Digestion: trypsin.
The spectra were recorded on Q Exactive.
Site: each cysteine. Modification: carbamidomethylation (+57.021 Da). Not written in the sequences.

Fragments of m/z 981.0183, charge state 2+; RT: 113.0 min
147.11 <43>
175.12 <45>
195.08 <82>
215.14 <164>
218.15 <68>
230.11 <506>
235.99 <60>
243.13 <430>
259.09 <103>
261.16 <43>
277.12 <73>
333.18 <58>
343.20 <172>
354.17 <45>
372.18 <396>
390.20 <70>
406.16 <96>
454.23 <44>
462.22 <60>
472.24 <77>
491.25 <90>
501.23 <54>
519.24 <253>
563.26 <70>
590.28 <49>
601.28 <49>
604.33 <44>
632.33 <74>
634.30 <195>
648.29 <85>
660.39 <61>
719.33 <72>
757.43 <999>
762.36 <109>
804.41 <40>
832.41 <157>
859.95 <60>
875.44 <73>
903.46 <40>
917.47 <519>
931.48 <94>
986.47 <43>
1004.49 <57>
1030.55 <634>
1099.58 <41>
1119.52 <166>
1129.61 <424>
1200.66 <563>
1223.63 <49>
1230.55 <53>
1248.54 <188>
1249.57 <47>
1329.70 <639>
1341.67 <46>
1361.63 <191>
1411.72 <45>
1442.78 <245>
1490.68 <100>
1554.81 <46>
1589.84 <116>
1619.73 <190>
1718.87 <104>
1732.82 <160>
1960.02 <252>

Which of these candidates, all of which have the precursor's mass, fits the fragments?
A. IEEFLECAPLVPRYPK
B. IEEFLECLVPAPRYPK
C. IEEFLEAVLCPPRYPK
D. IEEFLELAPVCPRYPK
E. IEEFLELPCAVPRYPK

IEEFLEAVLCPPRYPK, choice C. Matching b and y ions: 13 for A, 13 for B, 19 for C, 13 for D and 13 for E.

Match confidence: 99%
Peak assignments:
* 147.11 = y1
* 660.39 = y5
* 757.43 = y6
* 917.47 = y7
* 1030.55 = y8
* 1129.61 = y9
* 1200.66 = y10
* 1329.70 = y11
* 1442.78 = y12
* 1589.84 = y13
* 1718.87 = y14
* 859.95 = y14^2
* 243.13 = b2
* 372.18 = b3
* 519.24 = b4
* 632.33 = b5
* 832.41 = b7
* 931.48 = b8
* 1554.81 = b13
* 390.20 = y3-NH3
* 354.17 = b3-H2O
* 501.23 = b4-H2O
* 215.14 = a2
* 491.25 = a4
* 604.33 = a5
* 804.41 = a7
* 259.09 = internal EE
* 261.16 = internal FL
* 277.12 = internal EF
* 406.16 = internal EEF
Apparently also in the isolation window: TQLEELEDELQATEDAK, 2+, precursor 981.46. Ions: y2 218.15, b2 230.11, y3 333.18, b3 343.20, y4 462.22, b4 472.24, y5 563.26, b5 601.28, y6 634.30, y7 762.36, y8 875.44, y9 1004.49, y10 1119.52, y12 1361.63, y13 1490.68, y14 1619.73, y15 1732.82